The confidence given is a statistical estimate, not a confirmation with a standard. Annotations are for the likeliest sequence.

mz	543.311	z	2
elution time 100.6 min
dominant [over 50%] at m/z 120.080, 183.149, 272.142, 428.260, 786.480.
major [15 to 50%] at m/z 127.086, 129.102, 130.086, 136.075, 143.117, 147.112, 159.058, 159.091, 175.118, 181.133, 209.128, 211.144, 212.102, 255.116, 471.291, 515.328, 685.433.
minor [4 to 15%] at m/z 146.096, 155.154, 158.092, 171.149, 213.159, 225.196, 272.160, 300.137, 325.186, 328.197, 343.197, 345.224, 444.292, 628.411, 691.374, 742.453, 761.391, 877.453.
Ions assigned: 158.092: y1-NH3; 159.058: a1; 175.118: y1; 272.142: a2; 272.160: int. LTG; 300.137: b2; 328.197: y3-NH3; 343.197: int. TGLA; 345.224: y3; 444.292: y4; 515.328: y5; 628.411: y6; 685.433: y7; 786.480: y8
Top hit: (+26)-C(cam)LTGLAVGLR (80%)
Measured neutral mass: 1084.607 Da

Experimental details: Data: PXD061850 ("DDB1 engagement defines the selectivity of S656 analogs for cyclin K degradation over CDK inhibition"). Sample: Homo sapiens. The sample: strain: OCI-AML5; material: cells. Peptides were generated by digestion with trypsin. Mass spectrometer Q Exactive HF, fragmentation HCD.